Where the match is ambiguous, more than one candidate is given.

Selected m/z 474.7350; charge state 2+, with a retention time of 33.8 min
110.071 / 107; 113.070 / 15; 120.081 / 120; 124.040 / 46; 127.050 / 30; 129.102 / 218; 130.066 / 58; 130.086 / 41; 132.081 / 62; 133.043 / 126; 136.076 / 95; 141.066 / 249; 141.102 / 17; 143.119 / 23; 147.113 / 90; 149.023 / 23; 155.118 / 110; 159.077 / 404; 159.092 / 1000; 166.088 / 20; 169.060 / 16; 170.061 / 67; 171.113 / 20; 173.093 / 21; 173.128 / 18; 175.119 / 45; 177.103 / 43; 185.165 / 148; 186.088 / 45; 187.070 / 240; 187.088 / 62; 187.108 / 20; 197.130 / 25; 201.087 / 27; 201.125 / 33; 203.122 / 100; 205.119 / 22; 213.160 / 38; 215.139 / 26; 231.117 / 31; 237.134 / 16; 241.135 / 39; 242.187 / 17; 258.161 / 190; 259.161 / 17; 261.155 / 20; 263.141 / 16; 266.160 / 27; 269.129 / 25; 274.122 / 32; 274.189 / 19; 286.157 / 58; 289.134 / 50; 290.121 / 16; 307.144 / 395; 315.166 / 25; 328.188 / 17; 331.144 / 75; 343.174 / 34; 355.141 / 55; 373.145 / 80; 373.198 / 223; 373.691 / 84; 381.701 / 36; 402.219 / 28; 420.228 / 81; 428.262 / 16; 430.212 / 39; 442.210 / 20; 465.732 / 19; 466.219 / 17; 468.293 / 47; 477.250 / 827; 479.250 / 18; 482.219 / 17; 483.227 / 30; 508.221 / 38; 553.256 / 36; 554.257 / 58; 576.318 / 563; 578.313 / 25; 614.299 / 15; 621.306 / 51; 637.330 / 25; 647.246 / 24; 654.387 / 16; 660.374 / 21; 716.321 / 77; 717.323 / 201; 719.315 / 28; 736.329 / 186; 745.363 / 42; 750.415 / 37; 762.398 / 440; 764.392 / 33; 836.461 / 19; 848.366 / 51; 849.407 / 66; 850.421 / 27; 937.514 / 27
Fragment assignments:
immonium W: 159.09
y4: 477.25
y5: 576.32
y6: 762.40
a2: 159.08
y2: 307.14
b2: 187.07
y1-H2O: 129.10
WV-CO internal: 258.16
immonium C(cam): 133.04
y1: 147.11
y3: 420.23
GLC[+57.0215] internal: 331.14
WV internal: 286.16
b3-H2O: 355.14
y2-H2O: 289.13
y1-NH3: 130.09
VGLC[+57.0215] internal: 430.21
y6++: 381.70
WVG internal: 343.17
LC[+57.0215] internal: 274.12
y3-H2O: 402.22
GL-CO internal: 143.12
GL internal: 171.11
precursor-H2O++: 465.73
precursor-NH3++: 466.22
b2-H2O: 169.06
y2-NH3: 290.12
Sequence: GEWVGLC[+57.0215]K
Reliability: 0.99
Not ruled out: n/a
PTMs: carbamidomethylation on C7
Molecular formula: C42H65N11O12S
Calculated mass: 947.4535 Da
Mass error: +2.1 ppm
Share of listed intensity explained: 59%
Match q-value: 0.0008
Protein match: Small ribosomal subunit protein eS12 (Rps12, P63323)
Protein positions: 86-93
Observed mass: 947.455 Da
Specificity: one end was not made by the enzyme
Order not shown by the fragments: G1-E2

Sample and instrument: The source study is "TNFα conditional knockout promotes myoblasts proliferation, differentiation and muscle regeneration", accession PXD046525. The sample originates from Mus musculus. The sample: material: primary myoblasts; genotype: floxed control (Tnf flox); time: 2 days differentiation; extract: cytoplasmic protein fraction. Enzymatic digestion was performed using trypsin. The peptide ions were fragmented by HCD; the mass spectrometer was Orbitrap Exploris 480.